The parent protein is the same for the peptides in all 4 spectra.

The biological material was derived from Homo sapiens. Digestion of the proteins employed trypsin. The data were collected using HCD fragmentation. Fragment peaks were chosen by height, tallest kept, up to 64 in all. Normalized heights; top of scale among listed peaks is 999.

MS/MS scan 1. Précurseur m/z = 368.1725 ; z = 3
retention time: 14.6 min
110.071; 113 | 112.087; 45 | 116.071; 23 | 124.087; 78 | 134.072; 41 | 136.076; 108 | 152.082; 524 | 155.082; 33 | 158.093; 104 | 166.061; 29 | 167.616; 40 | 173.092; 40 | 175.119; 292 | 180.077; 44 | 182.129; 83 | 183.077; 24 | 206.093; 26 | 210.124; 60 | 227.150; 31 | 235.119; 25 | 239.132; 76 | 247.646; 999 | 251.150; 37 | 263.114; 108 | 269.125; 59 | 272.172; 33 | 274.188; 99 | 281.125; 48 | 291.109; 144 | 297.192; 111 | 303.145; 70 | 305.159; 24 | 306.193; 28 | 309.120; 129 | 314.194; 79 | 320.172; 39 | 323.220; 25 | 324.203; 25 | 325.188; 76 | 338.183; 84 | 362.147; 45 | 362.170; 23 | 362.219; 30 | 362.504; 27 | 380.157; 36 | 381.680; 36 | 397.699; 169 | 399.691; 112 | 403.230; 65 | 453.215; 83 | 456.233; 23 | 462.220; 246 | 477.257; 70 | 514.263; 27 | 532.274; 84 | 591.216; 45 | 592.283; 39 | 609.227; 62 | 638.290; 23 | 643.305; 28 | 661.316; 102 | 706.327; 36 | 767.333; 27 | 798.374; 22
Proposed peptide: [Acetyl]-HEANDYRR
Probability correct: 0.99
Other contenders: none found
Peak assignments:
110.071; 113 = immonium H | 112.087; 45 = immonium R-NH3 | 116.071; 23 = ? | 124.087; 78 = ? | 134.072; 41 = ? | 136.076; 108 = immonium Y | 152.082; 524 = a1 | 155.082; 33 = ? | 158.093; 104 = y1-NH3 | 166.061; 29 = ? | 167.616; 40 = ? | 173.092; 40 = ? | 175.119; 292 = y1 | 180.077; 44 = b1 | 182.129; 83 = ? | 183.077; 24 = ? | 206.093; 26 = ? | 210.124; 60 = ? | 227.150; 31 = ? | 235.119; 25 = ? | 239.132; 76 = y3-NH3^2+ | 247.646; 999 = y3^2+ | 251.150; 37 = ? | 263.114; 108 = ? | 269.125; 59 = ? | 272.172; 33 = ? | 274.188; 99 = ? | 281.125; 48 = a2 | 291.109; 144 = b2-H2O | 297.192; 111 = ? | 303.145; 70 = ? | 305.159; 24 = y4^2+ | 306.193; 28 = ? | 309.120; 129 = b2 | 314.194; 79 = y2-NH3 | 320.172; 39 = YR internal | 323.220; 25 = ? | 324.203; 25 = ? | 325.188; 76 = ? | 338.183; 84 = ? | 362.147; 45 = b3-H2O | 362.170; 23 = p-H2O^3+ | 362.219; 30 = ? | 362.504; 27 = p-H2O^3+ iso1 | 380.157; 36 = b3 | 381.680; 36 = ? | 397.699; 169 = y6^2+ | 399.691; 112 = ? | 403.230; 65 = ? | 453.215; 83 = y7-H2O^2+ | 456.233; 23 = ? | 462.220; 246 = y7^2+ | 477.257; 70 = y3-NH3 | 514.263; 27 = ? | 532.274; 84 = ? | 591.216; 45 = b5-H2O | 592.283; 39 = y4-NH3 | 609.227; 62 = b5 | 638.290; 23 = ? | 643.305; 28 = ? | 661.316; 102 = ? | 706.327; 36 = y5-NH3 | 767.333; 27 = ? | 798.374; 22 = ?

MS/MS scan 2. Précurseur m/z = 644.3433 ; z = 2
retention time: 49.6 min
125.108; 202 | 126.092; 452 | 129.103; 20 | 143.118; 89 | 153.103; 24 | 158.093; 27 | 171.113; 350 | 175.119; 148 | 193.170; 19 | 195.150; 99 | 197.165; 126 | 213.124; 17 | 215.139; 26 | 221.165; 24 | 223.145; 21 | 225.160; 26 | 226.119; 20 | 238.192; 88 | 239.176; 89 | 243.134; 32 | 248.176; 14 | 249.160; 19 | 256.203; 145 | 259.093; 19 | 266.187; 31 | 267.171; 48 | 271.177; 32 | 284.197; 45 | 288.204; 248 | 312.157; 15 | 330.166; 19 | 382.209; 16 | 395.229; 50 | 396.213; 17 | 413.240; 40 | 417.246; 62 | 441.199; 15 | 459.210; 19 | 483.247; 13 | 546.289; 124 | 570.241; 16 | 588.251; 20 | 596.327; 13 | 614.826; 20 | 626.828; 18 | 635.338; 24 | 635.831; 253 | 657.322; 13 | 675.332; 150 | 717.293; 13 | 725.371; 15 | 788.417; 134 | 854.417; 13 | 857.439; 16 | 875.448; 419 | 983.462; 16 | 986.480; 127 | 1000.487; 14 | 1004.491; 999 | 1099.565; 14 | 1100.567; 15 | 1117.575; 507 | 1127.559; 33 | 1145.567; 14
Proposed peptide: [Acetyl]-KIESLEEEIR
Probability correct: 0.99
Other contenders: none found
Peak assignments:
125.108; 202 = ? | 126.092; 452 = ? | 129.103; 20 = ? | 143.118; 89 = a1 | 153.103; 24 = ? | 158.093; 27 = y1-NH3 | 171.113; 350 = b1 | 175.119; 148 = y1 | 193.170; 19 = ? | 195.150; 99 = ? | 197.165; 126 = ? | 213.124; 17 = ? | 215.139; 26 = IE-CO internal | 221.165; 24 = ? | 223.145; 21 = ? | 225.160; 26 = ? | 226.119; 20 = ? | 238.192; 88 = ? | 239.176; 89 = ? | 243.134; 32 = IE internal | 248.176; 14 = ? | 249.160; 19 = ? | 256.203; 145 = a2 | 259.093; 19 = EE internal | 266.187; 31 = b2-H2O | 267.171; 48 = b2-NH3 | 271.177; 32 = y2-NH3 | 284.197; 45 = b2 | 288.204; 248 = y2 | 312.157; 15 = IES-H2O internal | 330.166; 19 = IES internal | 382.209; 16 = ? | 395.229; 50 = b3-H2O | 396.213; 17 = b3-NH3 | 413.240; 40 = b3 | 417.246; 62 = y3 | 441.199; 15 = ? | 459.210; 19 = ESLE internal | 483.247; 13 = b4-NH3 | 546.289; 124 = y4 | 570.241; 16 = ? | 588.251; 20 = ? | 596.327; 13 = b5-NH3 | 614.826; 20 = ? | 626.828; 18 = ? | 635.338; 24 = p-H2O^2+ | 635.831; 253 = p-NH3^2+ | 657.322; 13 = y5-H2O | 675.332; 150 = y5 | 717.293; 13 = ? | 725.371; 15 = b6-NH3 | 788.417; 134 = y6 | 854.417; 13 = b7-NH3 | 857.439; 16 = y7-H2O | 875.448; 419 = y7 | 983.462; 16 = b8-NH3 | 986.480; 127 = y8-H2O | 1000.487; 14 = b8 | 1004.491; 999 = y8 | 1099.565; 14 = y9-H2O | 1100.567; 15 = y9-H2O iso1 | 1117.575; 507 = y9 | 1127.559; 33 = ? | 1145.567; 14 = ?

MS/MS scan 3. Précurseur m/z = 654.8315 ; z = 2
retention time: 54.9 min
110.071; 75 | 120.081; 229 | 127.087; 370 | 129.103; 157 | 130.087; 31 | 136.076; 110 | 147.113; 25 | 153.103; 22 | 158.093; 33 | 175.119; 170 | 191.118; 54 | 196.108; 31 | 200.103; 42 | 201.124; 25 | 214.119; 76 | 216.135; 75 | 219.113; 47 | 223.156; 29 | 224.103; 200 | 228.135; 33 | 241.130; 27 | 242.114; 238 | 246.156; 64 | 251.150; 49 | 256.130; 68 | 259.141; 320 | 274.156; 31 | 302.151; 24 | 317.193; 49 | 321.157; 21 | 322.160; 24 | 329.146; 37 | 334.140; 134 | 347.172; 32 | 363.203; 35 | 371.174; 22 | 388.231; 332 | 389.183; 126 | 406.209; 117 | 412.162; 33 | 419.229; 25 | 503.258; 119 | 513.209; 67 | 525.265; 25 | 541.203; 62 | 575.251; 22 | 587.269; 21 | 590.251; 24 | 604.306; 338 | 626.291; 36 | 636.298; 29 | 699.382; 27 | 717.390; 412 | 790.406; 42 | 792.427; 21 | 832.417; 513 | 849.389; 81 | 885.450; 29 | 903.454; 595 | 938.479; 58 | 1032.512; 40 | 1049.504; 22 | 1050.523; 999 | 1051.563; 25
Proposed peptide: [Carbamyl]-SKFADLTDAAAR
Probability correct: 0.99
Other contenders: none found
Peak assignments:
110.071; 75 = ? | 120.081; 229 = immonium F | 127.087; 370 = ? | 129.103; 157 = ? | 130.087; 31 = ? | 136.076; 110 = ? | 147.113; 25 = ? | 153.103; 22 = ? | 158.093; 33 = y1-NH3 | 175.119; 170 = y1 | 191.118; 54 = FA-CO internal | 196.108; 31 = ? | 200.103; 42 = ? | 201.124; 25 = ? | 214.119; 76 = AAA internal | 216.135; 75 = ? | 219.113; 47 = FA internal | 223.156; 29 = ? | 224.103; 200 = ? | 228.135; 33 = ? | 241.130; 27 = b2-H2O | 242.114; 238 = b2-NH3 | 246.156; 64 = y2 | 251.150; 49 = ? | 256.130; 68 = ? | 259.141; 320 = b2 | 274.156; 31 = ? | 302.151; 24 = ? | 317.193; 49 = y3 | 321.157; 21 = ? | 322.160; 24 = ? | 329.146; 37 = DAAA internal | 334.140; 134 = FAD internal | 347.172; 32 = ? | 363.203; 35 = ? | 371.174; 22 = ? | 388.231; 332 = y4 | 389.183; 126 = b3-NH3 | 406.209; 117 = b3 | 412.162; 33 = ? | 419.229; 25 = ? | 503.258; 119 = y5 | 513.209; 67 = ? | 525.265; 25 = ? | 541.203; 62 = ? | 575.251; 22 = b5-NH3 | 587.269; 21 = ? | 590.251; 24 = ? | 604.306; 338 = y6 | 626.291; 36 = ? | 636.298; 29 = ? | 699.382; 27 = y7-H2O | 717.390; 412 = y7 | 790.406; 42 = ? | 792.427; 21 = ? | 832.417; 513 = y8 | 849.389; 81 = ? | 885.450; 29 = y9-H2O | 903.454; 595 = y9 | 938.479; 58 = ? | 1032.512; 40 = y10-H2O | 1049.504; 22 = ? | 1050.523; 999 = y10 | 1051.563; 25 = ?

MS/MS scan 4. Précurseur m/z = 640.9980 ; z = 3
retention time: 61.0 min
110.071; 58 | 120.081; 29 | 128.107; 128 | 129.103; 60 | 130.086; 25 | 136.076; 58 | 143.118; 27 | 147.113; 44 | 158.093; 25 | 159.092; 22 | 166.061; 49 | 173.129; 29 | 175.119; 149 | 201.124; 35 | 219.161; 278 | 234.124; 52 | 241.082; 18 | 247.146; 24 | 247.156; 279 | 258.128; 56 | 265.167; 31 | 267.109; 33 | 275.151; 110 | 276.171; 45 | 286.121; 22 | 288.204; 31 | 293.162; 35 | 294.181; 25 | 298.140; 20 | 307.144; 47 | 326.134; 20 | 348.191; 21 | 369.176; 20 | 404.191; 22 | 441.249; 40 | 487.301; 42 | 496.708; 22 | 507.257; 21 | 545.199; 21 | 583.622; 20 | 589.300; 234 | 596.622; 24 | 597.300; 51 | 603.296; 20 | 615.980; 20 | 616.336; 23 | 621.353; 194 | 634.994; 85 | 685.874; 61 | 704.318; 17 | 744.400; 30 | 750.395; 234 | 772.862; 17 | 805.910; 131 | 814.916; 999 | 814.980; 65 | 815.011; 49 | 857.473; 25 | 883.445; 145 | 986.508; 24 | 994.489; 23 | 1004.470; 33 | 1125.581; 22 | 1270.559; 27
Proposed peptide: [Acetyl]-IHEEEVRELQEQLAR
Probability correct: 0.99
Other contenders: none found
Peak assignments:
110.071; 58 = immonium H | 120.081; 29 = ? | 128.107; 128 = a1 | 129.103; 60 = ? | 130.086; 25 = ? | 136.076; 58 = ? | 143.118; 27 = ? | 147.113; 44 = ? | 158.093; 25 = y1-NH3 | 159.092; 22 = ? | 166.061; 49 = ? | 173.129; 29 = ? | 175.119; 149 = y1 | 201.124; 35 = ? | 219.161; 278 = ? | 234.124; 52 = ? | 241.082; 18 = ? | 247.146; 24 = ? | 247.156; 279 = ? | 258.128; 56 = ? | 265.167; 31 = a2 | 267.109; 33 = HE internal | 275.151; 110 = b2-H2O | 276.171; 45 = ? | 286.121; 22 = ? | 288.204; 31 = ? | 293.162; 35 = b2 | 294.181; 25 = ? | 298.140; 20 = ? | 307.144; 47 = ? | 326.134; 20 = ? | 348.191; 21 = ? | 369.176; 20 = ? | 404.191; 22 = b3-H2O | 441.249; 40 = ? | 487.301; 42 = y4 | 496.708; 22 = ? | 507.257; 21 = ? | 545.199; 21 = ? | 583.622; 20 = ? | 589.300; 234 = b9^2+ | 596.622; 24 = ? | 597.300; 51 = ? | 603.296; 20 = ? | 615.980; 20 = ? | 616.336; 23 = y5 | 621.353; 194 = y10^2+ | 634.994; 85 = p-H2O^3+ | 685.874; 61 = y11^2+ | 704.318; 17 = ? | 744.400; 30 = y6 | 750.395; 234 = y12^2+ | 772.862; 17 = ? | 805.910; 131 = y13-H2O^2+ | 814.916; 999 = y13^2+ | 814.980; 65 = ? | 815.011; 49 = ? | 857.473; 25 = ? | 883.445; 145 = y14^2+ | 986.508; 24 = ? | 994.489; 23 = ? | 1004.470; 33 = ? | 1125.581; 22 = ? | 1270.559; 27 = ?

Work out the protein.
Glial fibrillary acidic protein (GFAP, P14136).

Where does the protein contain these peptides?
KIESLEEEIR (189-198), IHEEEVRELQEQLAR (203-217), SKFADLTDAAAR (259-270), HEANDYRR (280-287).

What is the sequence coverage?
They account for 45 of the protein's 432 residues (10%).